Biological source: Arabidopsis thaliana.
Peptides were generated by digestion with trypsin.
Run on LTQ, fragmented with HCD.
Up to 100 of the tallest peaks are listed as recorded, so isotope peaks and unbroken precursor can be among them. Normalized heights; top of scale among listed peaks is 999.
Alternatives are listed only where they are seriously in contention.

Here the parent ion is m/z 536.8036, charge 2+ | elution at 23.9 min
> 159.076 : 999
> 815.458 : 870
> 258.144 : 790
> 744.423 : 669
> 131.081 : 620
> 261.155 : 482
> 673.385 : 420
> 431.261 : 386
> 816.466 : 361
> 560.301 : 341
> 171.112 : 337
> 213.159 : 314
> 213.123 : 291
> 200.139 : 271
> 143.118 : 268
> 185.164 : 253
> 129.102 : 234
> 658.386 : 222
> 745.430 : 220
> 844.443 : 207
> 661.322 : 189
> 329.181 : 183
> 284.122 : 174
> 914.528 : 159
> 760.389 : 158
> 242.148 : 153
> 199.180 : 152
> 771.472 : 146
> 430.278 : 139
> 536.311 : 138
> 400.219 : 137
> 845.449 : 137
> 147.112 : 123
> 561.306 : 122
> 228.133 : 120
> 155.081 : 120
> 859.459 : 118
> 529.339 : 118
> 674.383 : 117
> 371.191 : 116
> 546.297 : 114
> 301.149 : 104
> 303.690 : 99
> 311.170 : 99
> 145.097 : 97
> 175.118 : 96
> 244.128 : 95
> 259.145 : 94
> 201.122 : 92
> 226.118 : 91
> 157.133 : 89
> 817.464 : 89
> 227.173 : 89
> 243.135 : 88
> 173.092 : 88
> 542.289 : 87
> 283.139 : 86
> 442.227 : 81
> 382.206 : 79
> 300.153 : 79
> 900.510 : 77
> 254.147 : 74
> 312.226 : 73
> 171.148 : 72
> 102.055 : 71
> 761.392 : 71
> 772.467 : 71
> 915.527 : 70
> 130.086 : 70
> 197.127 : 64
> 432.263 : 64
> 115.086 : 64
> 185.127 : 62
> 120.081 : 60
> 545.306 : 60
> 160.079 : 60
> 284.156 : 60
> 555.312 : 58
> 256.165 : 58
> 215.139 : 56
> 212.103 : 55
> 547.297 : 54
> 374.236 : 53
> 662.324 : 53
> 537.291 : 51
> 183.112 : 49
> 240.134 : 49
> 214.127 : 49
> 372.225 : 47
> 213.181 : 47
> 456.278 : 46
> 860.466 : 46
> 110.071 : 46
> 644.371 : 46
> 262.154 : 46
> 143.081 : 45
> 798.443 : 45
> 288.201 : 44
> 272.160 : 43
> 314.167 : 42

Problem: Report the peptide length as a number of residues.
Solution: The peptide is 11 residues long.

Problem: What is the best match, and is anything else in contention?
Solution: {"SAVAAIEGINK": "99%"}

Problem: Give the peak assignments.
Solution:
- immonium E, 102.055
- int(AA-CO), 115.086
- y1-H2O, 129.102
- y1-NH3, 130.086
- a2, 131.081
- int(AA), 143.081
- int(AV-CO), 143.118
- y1, 147.112
- int(AI-CO), 157.133
- b2, 159.076
- b2 iso1, 160.079
- int(AV), 171.112
- int(AI), 185.127
- int(IN-CO), 200.139
- int(IE-CO), 215.139
- int(IN), 228.133
- b3-H2O, 240.134
- int(AVA), 242.148
- int(IE), 243.135
- y2-NH3, 244.128
- int(AAI), 256.165
- b3, 258.144
- b3 iso1, 259.145
- y2, 261.155
- int(IEG), 300.153
- b4-H2O, 311.170
- b4, 329.181
- int(AIEG), 371.191
- a5, 372.225
- y3, 374.236
- b5-H2O, 382.206
- b5, 400.219
- y4, 431.261
- y4 iso1, 432.263
- y5-H2O, 542.289
- y5, 560.301
- y5 iso1, 561.306
- y6, 673.385
- y6 iso1, 674.383
- y7, 744.423
- y7 iso1, 745.430
- y8, 815.458
- y8 iso1, 816.466
- y8 iso2, 817.464
- y9, 914.528
- y9 iso1, 915.527